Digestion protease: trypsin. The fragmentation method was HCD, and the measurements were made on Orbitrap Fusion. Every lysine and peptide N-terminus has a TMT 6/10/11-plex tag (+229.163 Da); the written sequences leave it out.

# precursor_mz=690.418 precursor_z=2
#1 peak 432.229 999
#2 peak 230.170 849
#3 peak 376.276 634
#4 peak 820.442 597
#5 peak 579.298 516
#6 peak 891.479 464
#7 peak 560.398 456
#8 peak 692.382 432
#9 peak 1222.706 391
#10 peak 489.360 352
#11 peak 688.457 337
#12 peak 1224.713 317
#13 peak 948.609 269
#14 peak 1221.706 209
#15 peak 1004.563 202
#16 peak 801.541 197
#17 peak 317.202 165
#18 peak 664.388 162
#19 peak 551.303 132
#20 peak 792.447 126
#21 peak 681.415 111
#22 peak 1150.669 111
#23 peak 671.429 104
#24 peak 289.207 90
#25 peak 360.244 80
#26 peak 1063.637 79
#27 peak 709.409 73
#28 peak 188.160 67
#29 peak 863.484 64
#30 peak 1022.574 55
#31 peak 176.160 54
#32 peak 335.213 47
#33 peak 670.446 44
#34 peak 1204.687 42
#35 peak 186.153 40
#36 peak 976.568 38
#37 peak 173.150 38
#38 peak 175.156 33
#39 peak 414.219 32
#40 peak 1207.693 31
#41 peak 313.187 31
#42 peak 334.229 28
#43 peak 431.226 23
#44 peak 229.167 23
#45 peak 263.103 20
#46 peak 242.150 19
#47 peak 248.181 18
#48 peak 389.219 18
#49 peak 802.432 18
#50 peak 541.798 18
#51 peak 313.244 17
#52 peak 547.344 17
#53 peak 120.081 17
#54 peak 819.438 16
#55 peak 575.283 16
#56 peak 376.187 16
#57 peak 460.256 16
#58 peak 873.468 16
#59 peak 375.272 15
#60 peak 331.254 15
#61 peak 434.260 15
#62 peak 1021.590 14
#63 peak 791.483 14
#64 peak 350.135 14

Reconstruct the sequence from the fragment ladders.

Precursor (2+) at m/z 690.418: neutral mass 1378.821 Da.

y ladder as read from the C-terminus, with water plus a proton (19.018) as the base:
y1 376.276: +357.258 = K(+229.16)
y2 489.360: +113.084 = L/I
y3 560.398: +71.038 = A
y4 688.457: +128.059 = Q
y5 801.541: +113.084 = L/I
y6 948.609: +147.068 = F
y7 1063.637: +115.028 = D
MH+ exceeds the last y ion by 316.19, corresponding to S with the terminal +229.16

Series: b; read from: N-terminus; start: a proton (1.007):
b1 317.202: +316.195 = S with the terminal +229.16
b2 432.229: +115.027 = D
b3 579.298: +147.069 = F
b4 692.382: +113.084 = L/I
b5 820.442: +128.060 = Q
b6 891.479: +71.037 = A
b7 1004.563: +113.084 = L/I
MH+ minus water minus the last b ion: 357.26 = K(+229.16)

Sequence matched: SDFLQALK (theoretical mass 1378.823 Da). The ladders do not distinguish L from I.

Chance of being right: 99%
Peaks accounted for:
ion	m/z
y1	376.276
y2	489.360
y3	560.398
y4	688.457
y5	801.541
y6	948.609
y7	1063.637
b1	317.202
b2	432.229
b3	579.298
b4	692.382
b5	820.442
b6	891.479
b7	1004.563
y4-H2O	670.446
y4-NH3	671.429
b2-H2O	414.219
b5-H2O	802.432
b6-H2O	873.468
a1	289.207
a3	551.303
a4	664.388
a5	792.447
a6	863.484
a7	976.568
precursor-H2O 2+	681.415
internal LQ	242.150
internal DF	263.103
internal LQA	313.187
internal DFL	376.187
internal FLQ	389.219
internal FLQA	460.256
immonium F	120.081
cleaved tag	230.170